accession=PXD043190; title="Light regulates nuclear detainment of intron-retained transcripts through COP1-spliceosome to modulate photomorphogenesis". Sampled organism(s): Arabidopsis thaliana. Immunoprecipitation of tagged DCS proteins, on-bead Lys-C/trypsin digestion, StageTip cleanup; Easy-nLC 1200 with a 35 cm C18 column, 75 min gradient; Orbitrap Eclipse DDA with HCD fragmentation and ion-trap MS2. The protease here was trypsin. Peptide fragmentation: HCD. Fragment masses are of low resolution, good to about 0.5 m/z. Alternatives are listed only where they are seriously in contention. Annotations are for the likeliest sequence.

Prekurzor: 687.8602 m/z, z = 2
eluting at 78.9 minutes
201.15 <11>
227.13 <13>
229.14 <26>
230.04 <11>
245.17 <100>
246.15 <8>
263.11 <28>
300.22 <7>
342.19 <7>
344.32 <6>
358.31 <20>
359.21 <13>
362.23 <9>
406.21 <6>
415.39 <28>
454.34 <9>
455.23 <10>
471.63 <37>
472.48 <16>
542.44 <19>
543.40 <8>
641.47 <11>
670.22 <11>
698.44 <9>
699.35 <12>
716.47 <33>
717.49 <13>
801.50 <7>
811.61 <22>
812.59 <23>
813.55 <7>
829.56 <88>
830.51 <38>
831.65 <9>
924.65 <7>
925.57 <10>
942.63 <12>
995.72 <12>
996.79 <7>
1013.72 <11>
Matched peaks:
m/z 263.11: y2 +ED
m/z 362.23: y3 +V
m/z 716.47: b6
m/z 829.56: b7 +L
m/z 942.63: b8 +L
m/z 1013.72: b9 +A
m/z 245.17: y2-H2O
m/z 344.32: y3-H2O
m/z 641.47: y6-H2O
m/z 342.19: b3-NH3
m/z 454.34: b4-H2O
m/z 455.23: b4-NH3
m/z 698.44: b6-H2O
m/z 699.35: b6-NH3
m/z 811.61: b7-H2O
m/z 812.59: b7-NH3
m/z 924.65: b8-H2O
m/z 925.57: b8-NH3
m/z 995.72: b9-H2O
m/z 801.50: a7
m/z 717.49: b6 M+1
m/z 813.55: b7-NH3 M+1
m/z 830.51: b7 M+1
m/z 996.79: b9-H2O M+1
Sequence: QTELPFLLAVED
Confidence in the match: 99%
PTMs: none
Elemental formula: C63H99N13O21
Backbone bonds with an ion: 5 of 11
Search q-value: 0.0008
Precursor neutral mass: 1373.706 Da
Order not fixed by the main ion series: Q1-F6, E11-D12